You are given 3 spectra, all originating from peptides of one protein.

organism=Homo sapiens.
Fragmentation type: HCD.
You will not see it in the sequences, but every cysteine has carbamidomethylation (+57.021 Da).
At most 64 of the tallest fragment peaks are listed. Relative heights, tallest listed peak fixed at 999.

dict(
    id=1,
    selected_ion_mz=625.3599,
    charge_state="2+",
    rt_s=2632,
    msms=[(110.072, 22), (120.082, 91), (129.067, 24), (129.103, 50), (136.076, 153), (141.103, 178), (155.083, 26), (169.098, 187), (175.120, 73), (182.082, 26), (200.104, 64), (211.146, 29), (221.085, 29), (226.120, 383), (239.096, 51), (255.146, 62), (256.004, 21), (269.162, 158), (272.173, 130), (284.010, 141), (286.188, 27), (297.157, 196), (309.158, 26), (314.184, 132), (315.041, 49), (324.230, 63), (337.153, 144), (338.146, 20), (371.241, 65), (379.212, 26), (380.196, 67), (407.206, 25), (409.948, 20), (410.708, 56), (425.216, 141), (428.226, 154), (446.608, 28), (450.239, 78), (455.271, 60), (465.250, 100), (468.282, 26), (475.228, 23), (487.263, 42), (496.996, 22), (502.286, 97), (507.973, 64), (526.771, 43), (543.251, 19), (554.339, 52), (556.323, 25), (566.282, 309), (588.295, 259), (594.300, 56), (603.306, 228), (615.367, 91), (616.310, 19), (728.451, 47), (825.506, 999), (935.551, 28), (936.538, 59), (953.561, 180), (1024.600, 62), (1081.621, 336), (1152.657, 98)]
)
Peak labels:
| m/z | ion |
|---|---|
| 175.120 | y1 |
| 272.173 | y2 |
| 371.241 | y3 |
| 502.286 | y4 |
| 615.367 | y5 |
| 728.451 | y6 |
| 825.506 | y7 |
| 953.561 | y8 |
| 1024.600 | y9 |
| 1081.621 | y10 |
| 1152.657 | y11 |
| 169.098 | b2 |
| 226.120 | b3 |
| 297.157 | b4 |
| 425.216 | b5 |
| 255.146 | y2-NH3 |
| 936.538 | y8-NH3 |
| 407.206 | b5-H2O |
| 141.103 | a2 |
| 269.162 | a4 |
| 129.067 | AG internal |
| 200.104 | AQ internal |
| 211.146 | PL internal |
| 324.230 | PLL internal |
| 455.271 | PLLM internal |
| 554.339 | PLLMV internal |
Possible sequences:
  PAGAQPLLMVPR (prob. 99%)

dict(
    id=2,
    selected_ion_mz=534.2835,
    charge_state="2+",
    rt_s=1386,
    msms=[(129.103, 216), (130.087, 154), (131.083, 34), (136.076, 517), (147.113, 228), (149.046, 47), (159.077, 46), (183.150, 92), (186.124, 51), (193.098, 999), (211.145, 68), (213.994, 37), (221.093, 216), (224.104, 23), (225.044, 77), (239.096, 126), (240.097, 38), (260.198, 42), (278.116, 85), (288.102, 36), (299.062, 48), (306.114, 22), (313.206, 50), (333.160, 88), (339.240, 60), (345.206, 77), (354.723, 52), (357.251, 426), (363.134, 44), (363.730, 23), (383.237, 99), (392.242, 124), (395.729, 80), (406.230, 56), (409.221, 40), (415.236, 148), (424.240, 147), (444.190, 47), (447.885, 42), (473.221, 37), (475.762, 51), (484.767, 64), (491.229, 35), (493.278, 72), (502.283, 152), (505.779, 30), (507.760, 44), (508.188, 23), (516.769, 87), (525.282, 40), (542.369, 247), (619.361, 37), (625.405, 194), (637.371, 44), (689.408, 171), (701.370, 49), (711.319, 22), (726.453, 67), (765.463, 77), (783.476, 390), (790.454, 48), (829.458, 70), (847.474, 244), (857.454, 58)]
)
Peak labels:
| m/z | ion |
|---|---|
| 147.113 | y1 |
| 260.198 | y2 |
| 357.251 | y3 |
| 542.369 | y5 |
| 689.408 | y6 |
| 345.206 | y6++ |
| 790.454 | y7 |
| 395.729 | y7++ |
| 847.474 | y8 |
| 424.240 | y8++ |
| 505.779 | y9++ |
| 221.093 | b2 |
| 278.116 | b3 |
| 711.319 | b7 |
| 129.103 | y1-H2O |
| 130.087 | y1-NH3 |
| 339.240 | y3-H2O |
| 625.405 | y6-CH4SO |
| 313.206 | y6-CH4SO++ |
| 726.453 | y7-CH4SO |
| 363.730 | y7-CH4SO++ |
| 783.476 | y8-CH4SO |
| 829.458 | y8-H2O |
| 392.242 | y8-CH4SO++ |
| 415.236 | y8-H2O++ |
| 508.188 | b5-H2O |
| 857.454 | b9-CH4SO |
| 193.098 | a2 |
| 502.283 | prec-CH4SO++ |
| 525.282 | prec-H2O++ |
| 131.083 | GT-CO internal |
| 159.077 | GT internal |
| 183.150 | PI-CO internal |
| 186.124 | GK internal |
| 211.145 | PI internal |
| 288.102 | GTM(+15.99)-H2O internal |
| 306.114 | GTM(+15.99) internal |
| 333.160 | M(+15.99)GK internal |
| 363.134 | GTM(+15.99)G internal |
| 136.076 | Y immonium |
Possible sequences:
  GYGTM(+15.99)GKPIK (prob. 99%)

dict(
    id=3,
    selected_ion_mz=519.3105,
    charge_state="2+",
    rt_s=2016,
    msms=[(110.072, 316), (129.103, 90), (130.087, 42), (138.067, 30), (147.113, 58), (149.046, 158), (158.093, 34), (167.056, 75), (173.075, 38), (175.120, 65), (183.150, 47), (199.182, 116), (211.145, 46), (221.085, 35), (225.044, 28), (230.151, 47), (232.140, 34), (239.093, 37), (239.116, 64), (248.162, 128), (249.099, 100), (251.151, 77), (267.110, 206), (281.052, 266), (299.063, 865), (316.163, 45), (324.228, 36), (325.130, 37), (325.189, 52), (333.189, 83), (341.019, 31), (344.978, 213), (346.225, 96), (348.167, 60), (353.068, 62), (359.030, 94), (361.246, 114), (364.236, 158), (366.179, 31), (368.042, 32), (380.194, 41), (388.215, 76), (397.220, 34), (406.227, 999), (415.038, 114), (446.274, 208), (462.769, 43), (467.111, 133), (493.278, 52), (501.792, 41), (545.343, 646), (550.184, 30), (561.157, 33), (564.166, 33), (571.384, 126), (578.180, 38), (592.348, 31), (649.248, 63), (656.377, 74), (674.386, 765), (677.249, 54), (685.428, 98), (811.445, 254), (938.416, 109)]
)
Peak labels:
| m/z | ion |
|---|---|
| 175.120 | y1 |
| 232.140 | y2 |
| 333.189 | y3 |
| 446.274 | y4 |
| 545.343 | y5 |
| 674.386 | y6 |
| 811.445 | y7 |
| 406.227 | y7++ |
| 462.769 | y8++ |
| 364.236 | b3 |
| 493.278 | b4 |
| 592.348 | b5 |
| 158.093 | y1-NH3 |
| 316.163 | y3-NH3 |
| 656.377 | y6-H2O |
| 397.220 | y7-H2O++ |
| 346.225 | b3-H2O |
| 199.182 | a2 |
| 239.116 | HE-CO internal |
| 249.099 | HE-H2O internal |
| 251.151 | LH internal |
| 267.110 | HE internal |
| 348.167 | HEV-H2O internal |
| 366.179 | HEV internal |
| 380.194 | LHE internal |
| 110.072 | H immonium |
Possible sequences:
  LLHEVLTGR (prob. 99%)

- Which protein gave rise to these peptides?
  Protein argonaute-3 (AGO3, Q9H9G7).

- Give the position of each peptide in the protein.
  PAGAQPLLMVPR (8-19), GYGTMGKPIK (22-31), LLHEVLTGR (135-143).

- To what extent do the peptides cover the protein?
  Coverage by residue: 31 of 860 (4%).